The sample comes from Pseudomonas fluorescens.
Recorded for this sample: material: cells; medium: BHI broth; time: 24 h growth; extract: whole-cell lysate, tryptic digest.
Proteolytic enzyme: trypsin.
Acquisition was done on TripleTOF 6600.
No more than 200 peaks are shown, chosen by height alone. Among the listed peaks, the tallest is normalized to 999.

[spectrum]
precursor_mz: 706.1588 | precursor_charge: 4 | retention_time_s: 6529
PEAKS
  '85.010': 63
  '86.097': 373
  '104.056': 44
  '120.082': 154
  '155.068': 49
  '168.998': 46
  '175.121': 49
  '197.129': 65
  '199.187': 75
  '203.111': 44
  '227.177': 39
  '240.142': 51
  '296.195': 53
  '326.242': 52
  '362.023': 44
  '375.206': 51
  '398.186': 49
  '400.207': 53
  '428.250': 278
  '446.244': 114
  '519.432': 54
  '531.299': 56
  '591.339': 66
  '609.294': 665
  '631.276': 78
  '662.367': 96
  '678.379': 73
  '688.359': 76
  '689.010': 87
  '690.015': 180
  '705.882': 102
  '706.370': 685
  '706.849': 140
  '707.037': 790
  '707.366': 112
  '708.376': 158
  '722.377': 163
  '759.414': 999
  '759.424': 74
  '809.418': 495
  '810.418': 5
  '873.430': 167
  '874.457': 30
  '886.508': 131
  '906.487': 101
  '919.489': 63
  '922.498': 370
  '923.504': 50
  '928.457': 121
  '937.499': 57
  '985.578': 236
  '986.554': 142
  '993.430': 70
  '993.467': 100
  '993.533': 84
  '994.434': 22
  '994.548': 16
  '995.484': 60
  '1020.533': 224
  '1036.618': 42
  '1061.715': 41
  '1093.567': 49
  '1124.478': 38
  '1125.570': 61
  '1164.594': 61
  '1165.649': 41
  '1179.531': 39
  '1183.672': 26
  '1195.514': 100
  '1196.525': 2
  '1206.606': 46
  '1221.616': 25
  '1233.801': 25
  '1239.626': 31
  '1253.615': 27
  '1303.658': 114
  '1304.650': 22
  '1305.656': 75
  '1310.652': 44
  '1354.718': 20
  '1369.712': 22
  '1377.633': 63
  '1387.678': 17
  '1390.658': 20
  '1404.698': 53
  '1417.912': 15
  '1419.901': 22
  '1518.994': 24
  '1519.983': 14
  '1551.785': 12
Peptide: LIVIKQPIGVTAAITPWNFPAAMITR 0.99
Modified residues: none
Precursor mass error: -1.0 ppm
Matched intensity: 25%
Backbone bonds with an ion: 13 of 25
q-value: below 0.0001
Precursor neutral mass: 2820.606 Da
Stretches of unproven order: I4-V10, T11-A12, A13-I14, A22-T25
Annotation:
| m/z | ion |
|---|---|
| 86.097 | imm L/I |
| 104.056 | imm M |
| 120.082 | imm F |
| 175.121 | y(1) |
| 227.177 | b(2) |
| 326.242 | b(3) |
| 591.339 | y(5) |
| 662.367 | y(6) |
| 759.414 | y(7) |
| 906.487 | y(8) |
| 1020.533 | y(9) |
| 1061.715 | b(10) |
| 1206.606 | y(10) |
| 1233.801 | b(12) |
| 1303.658 | y(11) |
| 1304.650 | y(11) isotope |
| 1387.678 | y(12)-NH3 |
| 1404.698 | y(12) |
| 1417.912 | b(14) |
| 1518.994 | b(15) |